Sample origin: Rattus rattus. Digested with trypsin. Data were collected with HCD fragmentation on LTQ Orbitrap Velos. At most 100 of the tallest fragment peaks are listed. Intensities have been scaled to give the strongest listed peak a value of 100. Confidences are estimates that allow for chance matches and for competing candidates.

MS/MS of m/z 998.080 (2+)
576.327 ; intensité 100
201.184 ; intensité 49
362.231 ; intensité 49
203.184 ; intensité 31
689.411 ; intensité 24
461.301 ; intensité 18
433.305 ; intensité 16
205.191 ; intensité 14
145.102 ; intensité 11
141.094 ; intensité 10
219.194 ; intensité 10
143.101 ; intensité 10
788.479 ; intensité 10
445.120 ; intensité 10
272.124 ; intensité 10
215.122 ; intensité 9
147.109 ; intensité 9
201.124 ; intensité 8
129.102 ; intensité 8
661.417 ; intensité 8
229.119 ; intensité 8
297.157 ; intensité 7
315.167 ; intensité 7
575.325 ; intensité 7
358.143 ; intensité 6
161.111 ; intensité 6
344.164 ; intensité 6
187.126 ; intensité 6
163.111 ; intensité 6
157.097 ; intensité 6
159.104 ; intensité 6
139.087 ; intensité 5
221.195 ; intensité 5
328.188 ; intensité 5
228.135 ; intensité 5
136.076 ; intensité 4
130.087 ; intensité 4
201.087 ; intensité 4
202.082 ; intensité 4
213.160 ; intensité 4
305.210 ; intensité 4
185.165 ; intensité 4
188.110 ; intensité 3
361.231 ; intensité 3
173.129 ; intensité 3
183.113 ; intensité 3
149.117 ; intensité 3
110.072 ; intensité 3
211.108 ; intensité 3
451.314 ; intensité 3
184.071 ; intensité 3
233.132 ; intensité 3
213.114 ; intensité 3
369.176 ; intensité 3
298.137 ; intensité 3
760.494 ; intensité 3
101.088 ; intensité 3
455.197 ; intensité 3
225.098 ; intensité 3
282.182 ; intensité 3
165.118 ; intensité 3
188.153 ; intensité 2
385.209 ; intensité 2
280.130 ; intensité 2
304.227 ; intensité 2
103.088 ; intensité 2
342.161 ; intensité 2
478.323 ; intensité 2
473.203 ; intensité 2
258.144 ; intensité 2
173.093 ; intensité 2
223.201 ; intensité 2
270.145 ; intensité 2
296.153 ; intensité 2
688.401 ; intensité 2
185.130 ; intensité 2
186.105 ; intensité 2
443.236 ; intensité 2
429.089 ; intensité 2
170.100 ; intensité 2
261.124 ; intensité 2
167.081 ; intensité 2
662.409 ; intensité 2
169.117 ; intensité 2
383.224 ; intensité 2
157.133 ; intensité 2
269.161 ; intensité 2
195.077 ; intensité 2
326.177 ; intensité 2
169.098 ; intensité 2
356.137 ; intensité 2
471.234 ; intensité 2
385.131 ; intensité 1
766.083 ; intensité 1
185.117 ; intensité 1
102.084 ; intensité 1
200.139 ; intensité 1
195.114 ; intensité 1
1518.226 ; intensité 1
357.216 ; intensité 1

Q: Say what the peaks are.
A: y1 +K(itraq8) 451.31; b1 +(itraq8)-G 362.23; b2 +V 461.30; b3 +D 576.33; b4 +L 689.41; b5 +V 788.48; a2 433.31; a4 661.42; a5 760.49; internal LNS-H2O 297.16; internal LNS 315.17; internal VDL 328.19; tag ion 305.21; a4 iso1 662.41

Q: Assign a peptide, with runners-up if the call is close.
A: (itraq8)-GVDLVLNSLAEEK(itraq8) (prob. 95%)

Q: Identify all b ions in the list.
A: b1, b2, b3, b4 and b5.